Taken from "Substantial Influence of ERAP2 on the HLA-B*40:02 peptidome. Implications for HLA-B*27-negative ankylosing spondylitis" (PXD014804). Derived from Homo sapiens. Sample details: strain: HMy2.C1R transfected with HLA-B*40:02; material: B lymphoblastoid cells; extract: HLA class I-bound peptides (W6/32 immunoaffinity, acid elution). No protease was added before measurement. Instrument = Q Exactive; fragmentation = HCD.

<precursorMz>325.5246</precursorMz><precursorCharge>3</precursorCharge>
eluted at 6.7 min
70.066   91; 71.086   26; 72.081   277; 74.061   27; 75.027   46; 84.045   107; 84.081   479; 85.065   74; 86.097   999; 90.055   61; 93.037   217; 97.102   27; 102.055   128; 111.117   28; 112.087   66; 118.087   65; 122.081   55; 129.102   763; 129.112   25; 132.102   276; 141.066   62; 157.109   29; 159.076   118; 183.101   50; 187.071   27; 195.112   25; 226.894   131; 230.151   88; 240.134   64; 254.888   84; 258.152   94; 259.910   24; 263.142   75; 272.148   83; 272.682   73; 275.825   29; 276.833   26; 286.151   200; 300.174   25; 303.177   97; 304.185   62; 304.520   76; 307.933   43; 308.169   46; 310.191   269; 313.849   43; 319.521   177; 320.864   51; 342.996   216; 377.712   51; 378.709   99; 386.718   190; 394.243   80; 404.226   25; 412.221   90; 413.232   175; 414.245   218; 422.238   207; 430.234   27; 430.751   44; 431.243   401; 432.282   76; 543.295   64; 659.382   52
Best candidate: REKETKAL 98%
Modifications: none | Elemental formula: C41H75N13O14 | Error: -3.8 ppm | Explained intensity: 44% | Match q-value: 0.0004 | Neutral mass: 973.552 Da
Ion assignments: 74.061 imm(T); 84.045 imm(E-H2O); 84.081 imm(K-NH3); 86.097 imm(L/I); 102.055 imm(E); 112.087 imm(R-NH3); 129.112 a1; 132.102 y1; 263.142 b4-H2O 2+; 272.148 b4 2+; 286.151 b2; 319.521 precursor-H2O 3+; 377.712 b6-H2O 2+; 386.718 b6 2+; 413.232 b7-H2O 2+; 414.245 b3; 422.238 b7 2+; 432.282 y4